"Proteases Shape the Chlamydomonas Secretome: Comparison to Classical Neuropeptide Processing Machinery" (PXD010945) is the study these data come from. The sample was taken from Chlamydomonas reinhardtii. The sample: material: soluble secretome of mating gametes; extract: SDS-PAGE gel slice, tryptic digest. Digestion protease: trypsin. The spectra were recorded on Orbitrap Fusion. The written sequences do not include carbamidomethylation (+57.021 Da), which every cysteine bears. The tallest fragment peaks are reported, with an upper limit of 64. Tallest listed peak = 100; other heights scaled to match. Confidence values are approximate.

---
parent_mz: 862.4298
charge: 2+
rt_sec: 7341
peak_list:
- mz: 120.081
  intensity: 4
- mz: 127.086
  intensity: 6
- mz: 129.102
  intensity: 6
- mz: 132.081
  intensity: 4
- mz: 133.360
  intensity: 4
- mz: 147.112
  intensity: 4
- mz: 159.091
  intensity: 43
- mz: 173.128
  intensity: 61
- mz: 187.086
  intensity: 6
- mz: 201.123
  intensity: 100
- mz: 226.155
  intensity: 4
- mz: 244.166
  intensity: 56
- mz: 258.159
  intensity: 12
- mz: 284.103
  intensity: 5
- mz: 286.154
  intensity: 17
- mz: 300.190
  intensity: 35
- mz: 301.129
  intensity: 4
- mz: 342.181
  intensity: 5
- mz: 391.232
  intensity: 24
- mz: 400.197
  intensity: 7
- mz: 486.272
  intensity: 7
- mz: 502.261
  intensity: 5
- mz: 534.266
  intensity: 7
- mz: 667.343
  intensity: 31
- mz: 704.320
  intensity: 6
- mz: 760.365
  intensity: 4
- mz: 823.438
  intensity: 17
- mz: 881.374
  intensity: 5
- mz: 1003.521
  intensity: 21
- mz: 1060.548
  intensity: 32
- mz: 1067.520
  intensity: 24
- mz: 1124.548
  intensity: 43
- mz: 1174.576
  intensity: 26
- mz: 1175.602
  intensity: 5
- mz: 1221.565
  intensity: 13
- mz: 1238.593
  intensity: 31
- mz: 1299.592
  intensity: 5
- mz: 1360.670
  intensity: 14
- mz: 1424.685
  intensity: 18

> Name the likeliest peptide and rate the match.
1) TVVWNGPM[Oxidation]GVFEFPK (very strong, 99%)

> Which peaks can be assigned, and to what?
120.081: immonium F | 129.102: y1-H2O | 147.112: y1 | 159.091: immonium W | 173.128: a2 | 201.123: b2 | 226.155: y2-H2O | 244.166: y2 | 258.159: internal VW-CO | 286.154: internal VW | 300.190: b3 | 301.129: internal WN | 391.232: y3 | 400.197: internal VWN | 486.272: b4 | 502.261: y4-H2O | 534.266: y9²⁺ | 667.343: y5 | 704.320: y12-NH3²⁺ | 823.438: y7 | 1003.521: y9-CH4SO | 1060.548: y10-CH4SO | 1067.520: y9 | 1124.548: y10 | 1221.565: y11-NH3 | 1238.593: y11 | 1360.670: y12-CH4SO | 1424.685: y12

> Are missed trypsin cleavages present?
Count: 0.

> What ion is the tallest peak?
m/z 201.123 is labelled b2, which refers to the first 2 residues (TV), charge 1+.